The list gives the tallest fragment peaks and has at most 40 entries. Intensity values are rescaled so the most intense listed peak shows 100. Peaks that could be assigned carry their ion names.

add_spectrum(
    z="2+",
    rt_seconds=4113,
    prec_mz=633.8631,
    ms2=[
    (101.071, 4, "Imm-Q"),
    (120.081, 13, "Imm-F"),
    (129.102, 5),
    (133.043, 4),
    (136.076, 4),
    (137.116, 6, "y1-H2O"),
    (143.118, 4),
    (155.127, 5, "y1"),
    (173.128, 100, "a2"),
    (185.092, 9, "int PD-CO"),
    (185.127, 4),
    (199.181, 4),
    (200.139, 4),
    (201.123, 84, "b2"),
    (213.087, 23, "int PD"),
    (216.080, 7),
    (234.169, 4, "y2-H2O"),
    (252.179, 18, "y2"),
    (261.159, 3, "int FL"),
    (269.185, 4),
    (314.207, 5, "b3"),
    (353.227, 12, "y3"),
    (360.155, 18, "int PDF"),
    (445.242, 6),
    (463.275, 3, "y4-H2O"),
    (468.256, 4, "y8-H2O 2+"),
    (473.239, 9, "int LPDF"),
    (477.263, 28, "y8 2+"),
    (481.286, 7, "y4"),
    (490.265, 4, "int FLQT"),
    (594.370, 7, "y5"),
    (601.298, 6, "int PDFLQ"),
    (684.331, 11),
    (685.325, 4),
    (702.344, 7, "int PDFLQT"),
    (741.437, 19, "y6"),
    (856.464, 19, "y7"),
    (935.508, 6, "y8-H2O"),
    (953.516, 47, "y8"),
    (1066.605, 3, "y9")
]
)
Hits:
- SLLPDFLQTPK[Label:13C(6)15N(2)] (0.99)
Elemental formula: C53[13C]6H95N11[15N]2O17; Calculated monoisotopic mass: 1265.7111 Da; Error: +0.4 ppm; Bond coverage: 9 of 10; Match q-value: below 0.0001; Source protein: RecQ-like DNA helicase BLM (BLM, P54132); Species: Homo sapiens

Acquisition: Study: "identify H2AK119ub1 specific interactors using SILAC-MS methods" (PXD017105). In terms of species, the sample is from Homo sapiens. Proteolysis was carried out with trypsin. Mass spectrometer: Q Exactive. Fragmentation method: HCD.